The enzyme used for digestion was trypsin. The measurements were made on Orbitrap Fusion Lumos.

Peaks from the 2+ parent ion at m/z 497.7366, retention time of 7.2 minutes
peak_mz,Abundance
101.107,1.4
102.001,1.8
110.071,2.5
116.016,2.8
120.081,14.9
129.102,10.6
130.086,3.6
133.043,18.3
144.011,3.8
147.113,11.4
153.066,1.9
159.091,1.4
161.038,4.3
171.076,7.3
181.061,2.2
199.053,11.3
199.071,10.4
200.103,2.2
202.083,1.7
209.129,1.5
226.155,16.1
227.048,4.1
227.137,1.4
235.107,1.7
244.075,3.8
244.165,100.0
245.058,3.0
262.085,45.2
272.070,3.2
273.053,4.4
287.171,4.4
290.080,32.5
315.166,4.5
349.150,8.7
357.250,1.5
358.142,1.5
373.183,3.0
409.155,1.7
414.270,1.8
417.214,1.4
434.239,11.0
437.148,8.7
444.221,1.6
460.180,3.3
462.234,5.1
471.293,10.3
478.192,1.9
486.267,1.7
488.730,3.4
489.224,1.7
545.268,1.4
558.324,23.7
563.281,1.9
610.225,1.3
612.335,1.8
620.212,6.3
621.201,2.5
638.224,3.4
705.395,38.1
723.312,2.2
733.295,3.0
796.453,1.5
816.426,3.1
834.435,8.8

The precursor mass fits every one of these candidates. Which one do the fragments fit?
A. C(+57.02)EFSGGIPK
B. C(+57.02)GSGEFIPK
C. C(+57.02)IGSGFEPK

A, that is, C(+57.02)EFSGGIPK. In terms of matched b and y ions, the counts are 11 for A, 5 for B and 3 for C.

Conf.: confident, 99%
Marked peaks: imm K (101.107), imm F (120.081), y1-H2O (129.102), y1-NH3 (130.086), a1 (133.043), y1 (147.113), internal SGG (202.083), y2-H2O (226.155), y2-NH3 (227.137), internal FS (235.107), y2 (244.165), a2 (262.085), b2-H2O (272.070), b2 (290.080), internal SGGI (315.166), internal FSGG (349.150), y3 (357.250), a3 (409.155), y4 (414.270), b3 (437.148), y5 (471.293), parent-H2O 2+ (488.730), parent-NH3 2+ (489.224), y6 (558.324), a6 (610.225), b6-H2O (620.212), b6 (638.224), y7 (705.395), b7-H2O (733.295), y8-H2O (816.426), y8 (834.435)